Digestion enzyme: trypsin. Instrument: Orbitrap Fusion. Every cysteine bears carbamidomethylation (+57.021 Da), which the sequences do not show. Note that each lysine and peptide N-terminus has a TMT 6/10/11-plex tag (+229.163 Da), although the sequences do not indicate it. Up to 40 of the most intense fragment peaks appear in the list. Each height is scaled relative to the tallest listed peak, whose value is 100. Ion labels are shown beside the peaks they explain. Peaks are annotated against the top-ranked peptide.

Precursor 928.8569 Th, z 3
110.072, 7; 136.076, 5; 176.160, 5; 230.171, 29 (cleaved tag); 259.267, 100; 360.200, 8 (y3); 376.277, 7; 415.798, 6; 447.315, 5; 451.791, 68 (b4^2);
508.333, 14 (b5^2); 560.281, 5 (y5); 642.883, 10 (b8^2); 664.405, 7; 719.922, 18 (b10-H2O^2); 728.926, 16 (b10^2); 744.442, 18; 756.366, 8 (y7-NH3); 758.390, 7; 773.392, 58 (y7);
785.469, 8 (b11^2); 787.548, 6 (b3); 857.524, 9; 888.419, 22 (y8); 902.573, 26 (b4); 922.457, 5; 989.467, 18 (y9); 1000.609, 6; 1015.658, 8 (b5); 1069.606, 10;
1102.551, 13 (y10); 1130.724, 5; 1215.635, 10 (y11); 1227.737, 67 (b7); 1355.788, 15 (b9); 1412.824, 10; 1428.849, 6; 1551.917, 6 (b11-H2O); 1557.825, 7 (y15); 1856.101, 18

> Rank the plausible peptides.
SLKDLPDGATIILTN[Deamidated]NVAEQGR
Match probability: 0.99

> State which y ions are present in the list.
y3, y5, y7, y8, y9, y10, y11 and y15.

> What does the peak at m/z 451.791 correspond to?
m/z: 451.791 | Ion: b4^2 | Description: the first 4 residues (SLKD), charge 2+